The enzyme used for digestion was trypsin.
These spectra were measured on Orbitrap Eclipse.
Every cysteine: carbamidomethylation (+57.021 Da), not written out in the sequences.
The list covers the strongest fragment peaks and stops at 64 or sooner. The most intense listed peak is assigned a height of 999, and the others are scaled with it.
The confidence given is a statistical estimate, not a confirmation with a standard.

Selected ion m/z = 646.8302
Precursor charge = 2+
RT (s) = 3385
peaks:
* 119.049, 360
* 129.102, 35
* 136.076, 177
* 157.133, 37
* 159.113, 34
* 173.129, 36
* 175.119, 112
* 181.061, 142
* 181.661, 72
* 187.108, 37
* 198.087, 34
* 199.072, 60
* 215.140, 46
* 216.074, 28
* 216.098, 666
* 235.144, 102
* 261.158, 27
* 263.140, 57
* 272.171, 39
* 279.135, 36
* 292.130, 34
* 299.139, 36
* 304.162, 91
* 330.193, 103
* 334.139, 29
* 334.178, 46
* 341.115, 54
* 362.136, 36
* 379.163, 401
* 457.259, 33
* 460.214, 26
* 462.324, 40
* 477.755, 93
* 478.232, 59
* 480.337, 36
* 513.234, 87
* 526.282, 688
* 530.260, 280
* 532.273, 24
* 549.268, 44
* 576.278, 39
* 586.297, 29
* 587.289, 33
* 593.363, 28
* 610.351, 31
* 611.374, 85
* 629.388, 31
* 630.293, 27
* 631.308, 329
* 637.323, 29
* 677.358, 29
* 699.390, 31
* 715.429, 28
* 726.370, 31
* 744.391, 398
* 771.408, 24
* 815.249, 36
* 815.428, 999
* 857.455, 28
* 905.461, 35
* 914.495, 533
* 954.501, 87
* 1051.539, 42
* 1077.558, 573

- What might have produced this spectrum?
  1. SQYVALTPEER | confident, 99%

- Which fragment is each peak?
    136.076 imm Y
  175.119 y1+
  198.087 b2-H2O+
  199.072 b2-NH3+
  215.140 internal LT
  216.098 b2+
  235.144 internal YV-CO
  263.140 internal YV
  292.130 internal QY
  304.162 y2+
  334.178 internal YVA
  362.136 b3-NH3+
  379.163 b3+
  478.232 b4+
  513.234 y4-NH3+
  530.260 y4+
  549.268 b5+
  631.308 y5+
  744.391 y6+
  815.428 y7+
  914.495 y8+
  1077.558 y9+

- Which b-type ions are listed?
  b2, b3, b4 and b5.

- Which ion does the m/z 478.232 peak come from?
  What appears at m/z 478.232 is b4+, namely the first 4 residues (SQYV), charge 1+.

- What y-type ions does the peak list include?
  y1, y2, y4, y5, y6, y7, y8 and y9.

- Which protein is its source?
  Probable endopeptidase Rv2190c (Rv2190c, P9WHU3), residues 203 to 213.